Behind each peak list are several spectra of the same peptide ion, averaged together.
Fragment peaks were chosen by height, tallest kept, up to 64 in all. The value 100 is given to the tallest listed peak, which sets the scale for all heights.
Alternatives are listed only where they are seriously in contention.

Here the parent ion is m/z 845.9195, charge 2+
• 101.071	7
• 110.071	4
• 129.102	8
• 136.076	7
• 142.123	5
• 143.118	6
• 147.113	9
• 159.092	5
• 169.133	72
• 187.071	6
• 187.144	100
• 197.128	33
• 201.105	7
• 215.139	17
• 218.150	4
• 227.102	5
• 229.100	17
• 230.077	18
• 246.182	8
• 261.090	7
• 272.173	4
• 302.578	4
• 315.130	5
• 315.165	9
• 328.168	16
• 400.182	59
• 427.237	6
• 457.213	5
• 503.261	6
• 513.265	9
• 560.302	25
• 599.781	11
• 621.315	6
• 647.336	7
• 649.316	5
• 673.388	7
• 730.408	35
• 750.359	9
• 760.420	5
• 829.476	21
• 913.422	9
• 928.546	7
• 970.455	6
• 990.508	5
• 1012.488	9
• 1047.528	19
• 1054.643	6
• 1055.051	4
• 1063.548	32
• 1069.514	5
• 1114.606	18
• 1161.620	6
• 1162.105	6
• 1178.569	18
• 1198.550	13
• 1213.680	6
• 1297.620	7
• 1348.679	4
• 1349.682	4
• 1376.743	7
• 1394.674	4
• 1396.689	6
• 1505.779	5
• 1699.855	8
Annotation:
147.113 → y1
218.150 → y2
647.336 → y6
760.420 → y7
990.508 → y9
1047.528 → y10
1178.569 → y11
1348.679 → y13
230.077 → b2
400.182 → b4
513.265 → b5
129.102 → y1-H2O
315.165 → a3
1349.682 → y13 isotope
First choice: [Carbamyl]-GELGIMGTELNSDLAK [98%]
Modifications: carbamylation on the N-terminus | Monoisotopic mass: 1689.8244 Da | Intensity explained: 22% | Cleavages seen: 10 of 15 | Residues the ladder does not order: G1-E2, T8-E9, N11-L14

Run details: Species sampled: Escherichia coli. Precursor fragmentation: HCD.